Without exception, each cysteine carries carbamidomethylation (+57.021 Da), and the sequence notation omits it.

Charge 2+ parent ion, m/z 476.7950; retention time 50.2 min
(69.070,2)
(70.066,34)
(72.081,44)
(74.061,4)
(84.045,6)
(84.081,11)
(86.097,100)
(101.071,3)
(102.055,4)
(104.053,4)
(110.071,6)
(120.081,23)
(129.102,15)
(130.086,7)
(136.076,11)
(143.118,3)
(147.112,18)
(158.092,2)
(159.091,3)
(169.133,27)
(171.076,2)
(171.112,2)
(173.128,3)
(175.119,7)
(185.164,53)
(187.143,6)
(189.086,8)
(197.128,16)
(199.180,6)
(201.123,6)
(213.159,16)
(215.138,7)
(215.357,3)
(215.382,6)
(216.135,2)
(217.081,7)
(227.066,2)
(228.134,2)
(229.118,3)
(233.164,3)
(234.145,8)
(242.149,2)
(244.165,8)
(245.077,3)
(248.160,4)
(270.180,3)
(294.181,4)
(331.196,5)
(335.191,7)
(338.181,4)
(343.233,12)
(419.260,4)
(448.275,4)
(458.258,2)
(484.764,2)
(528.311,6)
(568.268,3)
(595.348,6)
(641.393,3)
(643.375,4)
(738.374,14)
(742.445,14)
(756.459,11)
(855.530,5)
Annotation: {"imm(P)": 70.066, "imm(V)": 72.081, "imm(K-NH3)": 84.081, "imm(L/I)": 86.097, "y1-H2O": 129.102, "y1-NH3": 130.086, "y1": 147.112, "a2": 169.133, "int(VL-CO)": 185.164, "b2": 197.128, "int(VL)": 213.159, "int(LN)": 228.134, "y2": 244.165, "y3": 331.196, "y8-H2O^2": 419.260, "y6": 643.375, "y7": 756.459, "y8": 855.530}
Peptide call: PVLNVVSPK
ID confidence: 99%
Mods: none
Elemental formula: C44H77N11O12
Precursor mass error: +0.1 ppm
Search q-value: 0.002
Specificity: one end was not made by the enzyme

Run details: Enzyme: trypsin. Measured on Q Exactive HF-X (HCD).